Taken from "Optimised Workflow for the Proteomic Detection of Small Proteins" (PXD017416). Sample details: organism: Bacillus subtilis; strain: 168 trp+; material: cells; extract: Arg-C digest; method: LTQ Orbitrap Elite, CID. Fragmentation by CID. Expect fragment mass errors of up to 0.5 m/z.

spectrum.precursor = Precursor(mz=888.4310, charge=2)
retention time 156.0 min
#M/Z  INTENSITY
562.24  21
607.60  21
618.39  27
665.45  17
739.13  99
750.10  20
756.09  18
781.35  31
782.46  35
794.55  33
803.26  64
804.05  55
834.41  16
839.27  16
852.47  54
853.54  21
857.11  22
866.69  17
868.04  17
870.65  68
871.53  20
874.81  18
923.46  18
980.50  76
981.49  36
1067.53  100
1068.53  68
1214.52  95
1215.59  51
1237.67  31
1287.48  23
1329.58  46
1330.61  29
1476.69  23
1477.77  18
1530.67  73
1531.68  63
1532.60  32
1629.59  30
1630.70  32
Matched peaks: y5 (618.39) | y6 +Y (781.35) | y7 +A (852.47) | y8 +A (923.46) | y9 +G (980.50) | y10 +S (1067.53) | y11 +F (1214.52) | y12 +D (1329.58) | y12++ (665.45) | y13 +F (1476.69) | y13++ (739.13) | y14++ +E (803.26) | b5 (562.24) | b12 (1287.48) | b14 +KD (1530.67) | b15 +V (1629.59) | y7-H2O (834.41) | y7 isotope (853.54) | y9 isotope (981.49) | y10 isotope (1068.53) | y11 isotope (1215.59) | y12 isotope (1330.61) | y13 isotope (1477.77) | b14 isotope (1531.68) | b15 isotope (1630.70)
Sequence: GIEFDFSGAAYEKDVK - 99%
PTMs: none; Precursor error: +3.4 ppm; Explained intensity: 73%; Bond coverage: 13 of 15; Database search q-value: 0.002